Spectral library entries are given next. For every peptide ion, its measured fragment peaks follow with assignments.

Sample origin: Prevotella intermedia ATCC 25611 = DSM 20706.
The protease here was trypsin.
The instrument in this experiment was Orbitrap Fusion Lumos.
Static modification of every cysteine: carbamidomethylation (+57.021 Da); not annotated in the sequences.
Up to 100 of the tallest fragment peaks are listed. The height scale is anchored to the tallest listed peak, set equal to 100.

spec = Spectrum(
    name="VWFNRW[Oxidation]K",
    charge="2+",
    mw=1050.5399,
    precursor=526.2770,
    data=[(84.044, 1), (84.080, 4, "K-17 immonium"), (86.096, 5), (99.091, 1), (102.055, 4), (104.053, 3), (110.071, 2), (120.080, 5, "F immonium"), (127.086, 52), (129.102, 7, "y1-18"), (130.065, 4), (130.086, 4, "y1-17"), (132.081, 10), (136.076, 2), (147.113, 6, "y1"), (158.060, 3), (159.091, 18, "W immonium"), (170.060, 2), (175.086, 1), (175.119, 3), (187.087, 16), (195.076, 1), (201.123, 2), (213.087, 2), (213.139, 2), (229.118, 2), (231.097, 5), (233.095, 1), (234.126, 1), (241.082, 3), (241.133, 1), (242.150, 1), (254.126, 1), (258.160, 32, "a2"), (259.092, 5), (261.156, 1), (262.120, 1, "internal FN"), (271.152, 1, "internal NR"), (286.155, 20, "b2"), (289.134, 2), (306.160, 3, "internal WF-28"), (312.156, 2), (313.165, 2), (331.177, 6, "y2-18"), (334.156, 1, "internal WF"), (340.151, 3), (345.224, 4), (349.187, 2, "y2"), (383.704, 5, "y5^2+"), (401.194, 1), (405.745, 2), (418.220, 7, "internal FNR"), (454.233, 2), (459.225, 1), (459.724, 1), (461.266, 1), (467.739, 2), (468.231, 11, "y6-17^2+"), (476.743, 24, "y6^2+"), (491.236, 3), (505.289, 2, "y3"), (508.288, 2), (517.273, 2, "parent-18^2+"), (565.309, 16), (574.358, 1), (585.377, 1), (601.327, 4), (602.305, 3, "y4-17"), (604.299, 3, "internal WFNR"), (619.331, 19, "y4"), (620.288, 2), (631.336, 1), (638.305, 13), (673.424, 1), (675.374, 1, "a5"), (676.342, 2), (694.352, 14), (703.367, 6, "b5"), (731.360, 1), (748.389, 7), (749.375, 12, "y5-17"), (766.399, 100, "y5"), (776.414, 1), (778.397, 2), (791.414, 2), (793.421, 8), (806.374, 2), (810.478, 2), (824.383, 4), (864.448, 1), (905.440, 2, "b6"), (922.463, 1), (923.453, 2), (934.465, 2), (935.456, 4, "y6-17"), (952.479, 23, "y6")]
)
Certainty: 0.90

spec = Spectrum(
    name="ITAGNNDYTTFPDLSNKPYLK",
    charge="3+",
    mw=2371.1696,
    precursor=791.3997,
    data=[(120.080, 34, "F immonium"), (129.102, 9, "y1-18"), (130.086, 5, "y1-17"), (136.076, 9, "Y immonium"), (142.122, 9), (145.097, 6, "internal TA-28"), (147.113, 8, "y1"), (159.092, 2), (169.133, 4), (173.092, 5, "internal TA"), (185.092, 5, "internal PD-28"), (187.144, 30, "a2"), (197.128, 26, "b2-18"), (213.087, 12, "internal PD"), (215.139, 22, "b2"), (221.128, 4), (229.093, 2, "internal NN"), (230.078, 3, "internal ND"), (230.114, 3, "internal TAG"), (243.108, 2, "internal AGN"), (260.197, 6, "y2"), (261.123, 4, "internal PY"), (268.165, 9, "b3-18"), (326.171, 5, "internal PDL"), (330.145, 3), (330.177, 2, "internal SNK"), (344.120, 4, "internal NND"), (348.156, 4), (374.208, 4, "internal PYL"), (384.116, 2), (393.140, 3, "internal NDY"), (401.141, 6, "internal GNND"), (423.262, 3, "y3"), (425.248, 3, "y7^2+"), (455.153, 5), (463.182, 4), (472.180, 8), (481.788, 4, "y8^2+"), (502.302, 4, "y4-18"), (520.314, 36, "y4"), (527.247, 4, "internal PDLSN"), (578.821, 2, "y10-18^2+"), (579.319, 2, "y10-17^2+"), (587.828, 44, "y10^2+"), (590.222, 4), (618.213, 3), (637.334, 2), (648.408, 9, "y5"), (655.341, 17, "internal PDLSNK"), (661.363, 8, "y11^2+"), (661.864, 10, "y11^2+ M+1"), (686.312, 7, "b7"), (691.263, 3), (701.251, 3), (703.381, 4), (711.886, 4, "y12^2+"), (712.388, 6, "y12^2+ M+1"), (718.279, 3), (719.274, 3), (736.293, 3), (762.408, 6, "y13^2+"), (762.460, 4), (762.911, 9, "y13^2+ M+1"), (801.320, 3), (802.304, 5), (802.409, 5), (819.328, 5), (843.940, 6, "y14^2+"), (849.484, 25, "y7"), (895.360, 2), (901.457, 3, "y15^2+"), (901.957, 4, "y15^2+ M+1"), (902.359, 2), (903.357, 3), (915.462, 5), (949.964, 3, "y16-17^2+"), (958.476, 2, "y16^2+"), (958.977, 3, "y16^2+ M+1"), (962.568, 20, "y8"), (996.442, 3), (1015.456, 4), (1016.435, 3), (1028.542, 12), (1033.461, 5, "b10-18"), (1036.493, 3), (1044.009, 6, "y18^2+"), (1046.555, 3), (1077.595, 12, "y9"), (1079.529, 5, "y19^2+"), (1080.028, 8, "y19^2+ M+1"), (1130.051, 4, "y20^2+"), (1156.635, 4, "y10-18"), (1157.633, 7), (1174.648, 100, "y10"), (1181.532, 2), (1321.716, 17, "y11"), (1422.764, 11, "y12"), (1423.770, 12, "y12 M+1"), (1523.814, 11, "y13"), (1686.863, 3, "y14")]
)
Certainty: 0.99

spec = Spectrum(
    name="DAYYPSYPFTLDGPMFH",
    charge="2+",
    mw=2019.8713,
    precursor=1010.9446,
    data=[(110.071, 2, "H immonium"), (112.727, 1), (120.081, 4, "F immonium"), (120.750, 1), (136.076, 100, "Y immonium"), (137.031, 1), (137.074, 1), (139.922, 1), (140.200, 1), (151.077, 2), (156.077, 14, "y1"), (157.097, 1, "internal PS-28"), (159.077, 2, "a2"), (167.081, 8, "internal PS-18"), (175.119, 2), (176.876, 2), (178.246, 10), (185.092, 8, "internal PS"), (187.072, 11, "b2"), (199.868, 1), (203.837, 2), (217.134, 4, "internal PF-28"), (224.392, 2), (233.129, 3, "internal YP-28"), (245.129, 4, "internal PF"), (252.097, 2), (261.124, 4, "internal YP"), (277.119, 3), (284.125, 2), (286.123, 2, "internal GPM"), (299.140, 6), (302.151, 2), (303.146, 8, "y2"), (305.114, 16), (320.125, 2), (322.139, 3, "a3"), (328.167, 2, "internal PFT-18"), (329.311, 2), (330.145, 16, "internal YPS-18"), (332.125, 2, "b3-18"), (339.730, 1), (341.161, 2), (342.144, 2), (346.175, 3, "internal PFT"), (348.156, 7, "internal YPS"), (350.135, 39, "b3"), (399.167, 2), (405.196, 2), (433.192, 2, "internal GPMF"), (459.262, 2, "internal PFTL"), (468.177, 2), (485.203, 2, "a4"), (493.209, 2), (513.198, 3, "b4"), (531.240, 8, "y4"), (548.220, 2), (574.288, 9, "internal PFTLD"), (581.274, 3, "y10^2+"), (588.261, 42, "y5"), (588.312, 3), (592.279, 2, "internal PSYPF"), (613.299, 2), (679.273, 2, "b6-18"), (697.283, 2, "b6"), (703.289, 12, "y6"), (737.348, 3), (755.358, 3), (776.406, 3), (777.409, 3), (788.402, 2), (816.373, 6, "y7"), (859.404, 3), (917.421, 8, "y8"), (921.437, 6), (978.472, 2), (988.463, 2), (1006.470, 6), (1023.481, 2), (1024.482, 4), (1064.490, 4, "y9"), (1143.533, 5, "y10-18"), (1161.541, 41, "y10"), (1224.595, 4), (1324.599, 4, "y11"), (1325.606, 5, "y11 M+1"), (1372.676, 2), (1411.641, 3, "y12"), (1412.640, 4, "y12 M+1"), (1490.681, 4, "y13-18"), (1508.688, 25, "y13"), (1604.731, 2)]
)
Certainty: 0.99